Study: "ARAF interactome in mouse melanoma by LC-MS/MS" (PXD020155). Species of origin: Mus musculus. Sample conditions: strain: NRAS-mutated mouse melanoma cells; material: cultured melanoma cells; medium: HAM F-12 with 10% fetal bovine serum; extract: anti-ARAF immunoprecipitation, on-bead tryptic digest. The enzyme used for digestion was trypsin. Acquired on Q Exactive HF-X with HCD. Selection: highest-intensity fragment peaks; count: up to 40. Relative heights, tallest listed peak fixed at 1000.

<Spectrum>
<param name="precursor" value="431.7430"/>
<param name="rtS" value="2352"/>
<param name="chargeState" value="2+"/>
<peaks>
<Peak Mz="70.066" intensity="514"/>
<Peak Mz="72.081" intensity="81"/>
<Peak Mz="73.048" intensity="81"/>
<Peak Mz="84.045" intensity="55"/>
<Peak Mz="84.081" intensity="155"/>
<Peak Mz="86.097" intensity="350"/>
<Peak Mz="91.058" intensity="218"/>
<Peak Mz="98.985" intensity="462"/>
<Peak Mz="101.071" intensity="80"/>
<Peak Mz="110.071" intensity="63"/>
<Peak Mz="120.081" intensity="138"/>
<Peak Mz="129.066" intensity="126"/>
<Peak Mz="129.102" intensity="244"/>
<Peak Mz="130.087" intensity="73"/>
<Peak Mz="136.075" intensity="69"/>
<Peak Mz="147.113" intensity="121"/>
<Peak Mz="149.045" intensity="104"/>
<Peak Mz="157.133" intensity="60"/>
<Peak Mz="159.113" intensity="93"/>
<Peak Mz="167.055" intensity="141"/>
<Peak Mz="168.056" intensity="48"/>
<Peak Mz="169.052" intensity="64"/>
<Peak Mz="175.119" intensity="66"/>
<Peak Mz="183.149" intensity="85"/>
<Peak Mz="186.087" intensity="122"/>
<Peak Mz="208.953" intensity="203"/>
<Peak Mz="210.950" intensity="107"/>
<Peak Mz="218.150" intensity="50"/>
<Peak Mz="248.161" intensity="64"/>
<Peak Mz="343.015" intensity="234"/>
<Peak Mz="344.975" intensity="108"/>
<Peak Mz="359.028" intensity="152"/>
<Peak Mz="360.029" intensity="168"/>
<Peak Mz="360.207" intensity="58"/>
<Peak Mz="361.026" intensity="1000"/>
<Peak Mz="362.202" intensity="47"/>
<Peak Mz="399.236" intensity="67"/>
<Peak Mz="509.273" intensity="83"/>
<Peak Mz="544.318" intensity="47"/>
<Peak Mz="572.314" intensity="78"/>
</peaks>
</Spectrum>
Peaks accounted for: 84.08 -> immonium K-NH3, 86.10 -> immonium L/I, 101.07 -> a2, 120.08 -> immonium F, 129.07 -> b2, 129.10 -> y1-H2O, 130.09 -> y1-NH3, 147.11 -> y1, 186.09 -> b3, 218.15 -> y2
Best hit: AGGAAGLFAK
Match confidence: high
Molecular formula: C39H63N11O11; Monoisotopic mass: 861.4709 Da; Share of listed intensity explained: 24%; Cleavages seen: 4 of 9; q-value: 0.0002; Measured neutral mass: 861.471 Da; Order not fixed by the main ion series: A1-G2, A4-F8